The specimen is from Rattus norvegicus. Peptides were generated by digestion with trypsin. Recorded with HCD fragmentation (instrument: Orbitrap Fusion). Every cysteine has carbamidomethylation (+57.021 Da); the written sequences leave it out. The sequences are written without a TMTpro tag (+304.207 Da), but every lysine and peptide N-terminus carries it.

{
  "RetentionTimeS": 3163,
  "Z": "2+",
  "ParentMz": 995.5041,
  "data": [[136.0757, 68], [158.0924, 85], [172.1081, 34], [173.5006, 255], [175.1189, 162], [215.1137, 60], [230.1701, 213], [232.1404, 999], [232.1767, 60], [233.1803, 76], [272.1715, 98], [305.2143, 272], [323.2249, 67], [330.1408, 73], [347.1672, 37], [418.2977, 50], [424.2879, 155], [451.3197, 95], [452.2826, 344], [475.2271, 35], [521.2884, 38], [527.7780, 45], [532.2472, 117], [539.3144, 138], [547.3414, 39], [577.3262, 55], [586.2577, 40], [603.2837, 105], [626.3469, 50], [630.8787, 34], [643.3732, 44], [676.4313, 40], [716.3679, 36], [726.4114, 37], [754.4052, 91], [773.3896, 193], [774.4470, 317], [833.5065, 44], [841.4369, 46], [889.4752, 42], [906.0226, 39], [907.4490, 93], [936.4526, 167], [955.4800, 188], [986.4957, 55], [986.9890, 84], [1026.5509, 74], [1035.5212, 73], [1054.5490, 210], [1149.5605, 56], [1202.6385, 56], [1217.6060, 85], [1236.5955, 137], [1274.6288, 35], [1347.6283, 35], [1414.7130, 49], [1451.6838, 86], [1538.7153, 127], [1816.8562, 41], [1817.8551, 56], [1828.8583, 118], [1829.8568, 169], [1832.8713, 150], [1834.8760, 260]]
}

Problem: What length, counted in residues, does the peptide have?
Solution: 17 amino acid residues.

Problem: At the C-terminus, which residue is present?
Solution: R = arginine.

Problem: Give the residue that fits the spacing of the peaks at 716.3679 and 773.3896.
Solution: The gap is 57.0217, which matches glycine (G), residue mass 57.0215.

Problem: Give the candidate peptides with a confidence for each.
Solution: FSSQSNVYGLAGGADGR
Certainty: 99%
Other contenders: none found

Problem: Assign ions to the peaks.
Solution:
136.0757 imm Y
158.0924 y1-NH3
175.1189 y1
215.1137 y2-NH3
232.1404 y2
305.2143 tag ion
330.1408 y3-NH3
347.1672 y3
424.2879 a1
452.2826 b1
475.2271 y5
532.2472 y6
539.3144 b2
586.2577 y7-NH3
603.2837 y7
626.3469 b3
716.3679 y8
726.4114 a4
754.4052 b4
773.3896 y9
841.4369 b5
936.4526 y10
955.4800 b6
986.4957 prec-H2O 2+
986.9890 prec-NH3 2+
1026.5509 a7
1035.5212 y11
1054.5490 b7
1149.5605 y12
1217.6060 b8
1236.5955 y13
1274.6288 b9
1347.6283 y14-NH3
1451.6838 y15
1538.7153 y16